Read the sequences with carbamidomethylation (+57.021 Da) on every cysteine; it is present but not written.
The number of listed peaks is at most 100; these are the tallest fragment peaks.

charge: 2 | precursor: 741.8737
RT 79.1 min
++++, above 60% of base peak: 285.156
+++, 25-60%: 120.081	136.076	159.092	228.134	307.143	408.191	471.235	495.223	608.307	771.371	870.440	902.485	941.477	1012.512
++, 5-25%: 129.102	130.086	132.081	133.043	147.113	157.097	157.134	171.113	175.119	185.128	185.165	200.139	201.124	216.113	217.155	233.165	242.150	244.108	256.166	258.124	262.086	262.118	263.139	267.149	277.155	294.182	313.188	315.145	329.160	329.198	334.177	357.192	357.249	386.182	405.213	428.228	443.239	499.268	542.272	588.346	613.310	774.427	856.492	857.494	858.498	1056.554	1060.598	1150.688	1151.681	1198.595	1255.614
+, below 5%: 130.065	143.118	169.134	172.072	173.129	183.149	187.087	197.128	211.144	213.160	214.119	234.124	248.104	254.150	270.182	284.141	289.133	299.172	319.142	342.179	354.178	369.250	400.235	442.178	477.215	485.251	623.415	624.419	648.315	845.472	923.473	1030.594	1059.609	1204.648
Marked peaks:
y1: 147.113
y2: 307.143
y3: 408.191
y4: 495.223
y5: 608.307
y6: 771.371
y7: 870.440
y8: 941.477
y9: 1012.512
y10: 1198.595
y11: 1255.614
b2: 228.134
b3: 285.156
b4: 471.235
b5: 542.272
b6: 613.310
y1-H2O: 129.102
y1-NH3: 130.086
y2-H2O: 289.133
y4-H2O: 477.215
y8-H2O: 923.473
a2: 200.139
a4: 443.239
internal LG-CO: 143.118
internal LG: 171.113
internal LS-CO: 173.129
internal LS: 201.124
internal GW-CO: 216.113
internal AAV: 242.150
internal GW: 244.108
internal WA: 258.124
internal TC: 262.086
internal VY: 263.139
internal YL: 277.155
internal GWA: 315.145
internal WAA: 329.160
internal AVY: 334.177
internal LGW: 357.192
internal GWAA: 386.182
internal AAVY: 405.213
internal LGWA: 428.228
imm C(cam): 133.043
imm Y: 136.076
imm W: 159.092
Best match: (carb)-ALGWAAVYLSTCK [99%]
Theoretical neutral mass: 1481.7337 Da
Error: -0.6 ppm
Intensity explained: 69%
Species: Homo sapiens
Precursor neutral mass: 1481.733 Da
Stretches of unproven order: A1-L2

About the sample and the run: The biological source of the sample is Homo sapiens. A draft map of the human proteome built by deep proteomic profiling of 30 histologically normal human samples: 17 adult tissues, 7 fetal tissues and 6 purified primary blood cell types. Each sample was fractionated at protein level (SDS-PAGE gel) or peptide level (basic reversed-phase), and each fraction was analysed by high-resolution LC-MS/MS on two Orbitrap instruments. Conditions of this sample: clinical group: histologically normal; time: adult; material: monocytes; extract: basic reversed-phase peptide fractionation; method: basic reversed-phase fractionation, LTQ Orbitrap Elite; fraction: 06. The digesting enzyme was trypsin. These are HCD spectra.